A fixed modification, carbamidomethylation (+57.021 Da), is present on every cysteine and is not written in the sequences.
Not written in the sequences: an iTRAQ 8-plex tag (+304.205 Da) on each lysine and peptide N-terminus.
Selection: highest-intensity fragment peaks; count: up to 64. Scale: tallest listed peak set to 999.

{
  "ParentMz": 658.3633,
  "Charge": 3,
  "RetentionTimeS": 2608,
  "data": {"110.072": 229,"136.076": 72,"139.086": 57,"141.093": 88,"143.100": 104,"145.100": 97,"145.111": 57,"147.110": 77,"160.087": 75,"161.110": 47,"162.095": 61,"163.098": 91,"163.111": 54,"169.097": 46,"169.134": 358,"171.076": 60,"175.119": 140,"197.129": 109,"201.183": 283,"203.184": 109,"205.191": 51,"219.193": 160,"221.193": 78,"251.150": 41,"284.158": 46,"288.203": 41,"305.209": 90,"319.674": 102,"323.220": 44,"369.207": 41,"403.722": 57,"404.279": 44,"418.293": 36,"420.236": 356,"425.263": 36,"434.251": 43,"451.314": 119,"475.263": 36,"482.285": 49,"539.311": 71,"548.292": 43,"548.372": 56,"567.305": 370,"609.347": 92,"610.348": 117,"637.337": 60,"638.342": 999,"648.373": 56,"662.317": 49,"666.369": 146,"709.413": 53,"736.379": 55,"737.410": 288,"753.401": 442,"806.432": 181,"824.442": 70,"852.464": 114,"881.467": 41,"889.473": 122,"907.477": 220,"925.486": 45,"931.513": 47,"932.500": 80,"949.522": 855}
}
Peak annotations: b3 638.342, y9 949.522, y7 753.401, b2 567.305, int(VP-28) 169.134, b1 420.236, b4 737.410, imm. H 110.072, b6-18 907.477, b5-18 806.432, y6 666.369, y1 175.119, a3 610.348, y8 852.464, int(VP) 197.129, y5 609.347, cleaved tag 305.209, y9-17 932.500, a2 539.311, b5 824.442, y7-17 736.379, a4 709.413, y9-18 931.513, int(PVS) 284.158, b6 925.486, y2 288.203, int(HL) 251.150, y9(2+) 475.263, y3 425.263
Sequences that fit: {"DFAVSTVPVSGPSHLR": "99%"}
Error: -0.2 ppm
Share of listed intensity explained: 69%
Cleavages seen: 14 of 15
Protein match: Putative hydrolase DDAH2 (DDAH2, O95865)

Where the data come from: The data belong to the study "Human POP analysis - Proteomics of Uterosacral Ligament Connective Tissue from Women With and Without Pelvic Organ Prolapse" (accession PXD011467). The specimen is from Homo sapiens. The study looks for proteins that differ in uterosacral ligament connective tissue between women with pelvic organ prolapse and control women. Tissue from four prolapse patients and four controls was labelled with iTRAQ, and the labelled samples were pooled and analysed together; candidates were checked by western blot. Conditions of this sample: material: uterosacral ligament connective tissue. enzyme=trypsin. Source instrument: Q Exactive.